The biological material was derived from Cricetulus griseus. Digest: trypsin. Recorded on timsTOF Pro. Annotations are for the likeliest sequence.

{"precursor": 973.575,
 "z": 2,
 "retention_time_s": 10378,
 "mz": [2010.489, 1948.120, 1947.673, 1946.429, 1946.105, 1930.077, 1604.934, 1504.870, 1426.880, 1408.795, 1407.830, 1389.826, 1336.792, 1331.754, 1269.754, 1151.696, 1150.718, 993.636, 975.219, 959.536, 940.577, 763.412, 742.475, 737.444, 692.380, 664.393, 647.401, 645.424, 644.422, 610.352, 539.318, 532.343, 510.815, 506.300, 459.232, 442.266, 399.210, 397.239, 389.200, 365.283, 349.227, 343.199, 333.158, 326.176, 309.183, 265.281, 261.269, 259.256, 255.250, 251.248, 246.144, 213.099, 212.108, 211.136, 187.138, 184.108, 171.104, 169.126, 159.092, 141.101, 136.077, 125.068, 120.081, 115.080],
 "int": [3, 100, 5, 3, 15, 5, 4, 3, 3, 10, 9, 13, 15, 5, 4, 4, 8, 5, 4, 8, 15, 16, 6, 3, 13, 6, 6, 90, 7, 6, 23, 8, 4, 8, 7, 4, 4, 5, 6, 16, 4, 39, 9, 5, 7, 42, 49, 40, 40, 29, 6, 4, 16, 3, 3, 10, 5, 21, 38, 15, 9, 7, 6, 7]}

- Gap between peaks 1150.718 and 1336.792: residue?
  The step is 186.074; tryptophan (W) has residue mass 186.079 and matches it.

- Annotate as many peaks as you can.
  246.144 [y2], 343.199 [y3], 442.266 [y4], 539.318 [y5], 610.352 [y6], 532.343 [b2], 645.424 [b3], 742.475 [b4], 940.577 [b6], 1150.718 [b8], 1336.792 [b9], 1407.830 [b10], 1504.870 [b11], 1389.826 [b10-H2O], 506.300 [internal PPTPI], 692.380 [internal PPTPIW], 159.092 [imm W]

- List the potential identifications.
  (tmtpro)-NILPPTPIWAPVPNL, firm

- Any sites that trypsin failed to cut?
  The peptide contains none.

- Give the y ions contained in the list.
  y2, y3, y4, y5 and y6.